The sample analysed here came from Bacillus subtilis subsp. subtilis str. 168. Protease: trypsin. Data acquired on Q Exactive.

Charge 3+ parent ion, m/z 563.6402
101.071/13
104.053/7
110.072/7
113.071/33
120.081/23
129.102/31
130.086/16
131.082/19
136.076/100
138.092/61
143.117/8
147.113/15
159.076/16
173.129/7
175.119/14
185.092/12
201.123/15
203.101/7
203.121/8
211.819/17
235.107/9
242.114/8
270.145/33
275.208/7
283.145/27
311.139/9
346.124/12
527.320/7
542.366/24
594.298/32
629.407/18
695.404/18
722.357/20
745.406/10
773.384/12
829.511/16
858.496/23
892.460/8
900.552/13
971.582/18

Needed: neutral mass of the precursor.
The neutral mass is 1687.899 Da, from (m/z − 1.00728) × 3.

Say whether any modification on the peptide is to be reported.
Nope.

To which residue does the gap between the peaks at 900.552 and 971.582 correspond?
Delta = 71.030; match: alanine (A) (residue mass 71.037).

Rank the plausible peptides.
#1 GTTTEDIAASISPGLKK: 99%

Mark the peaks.
ion	m/z
y1-H2O	129.102
y1-NH3	130.086
a2	131.082
y1	147.113
b2	159.076
b3-H2O	242.114
y2	275.208
internal TED	346.124
y5	542.366
y8	829.511
y9	900.552
y10	971.582

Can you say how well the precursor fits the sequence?
Error in ppm: -0.3 (calculated m/z 563.6404).

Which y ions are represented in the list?
y1, y2, y5, y8, y9 and y10.

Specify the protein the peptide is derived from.
Threonine--tRNA ligase 1 (thrS, P18255), residues 20 to 36.

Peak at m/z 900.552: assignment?
m/z 900.552, ion y9, the last 9 residues (ASISPGLKK), charge 1+.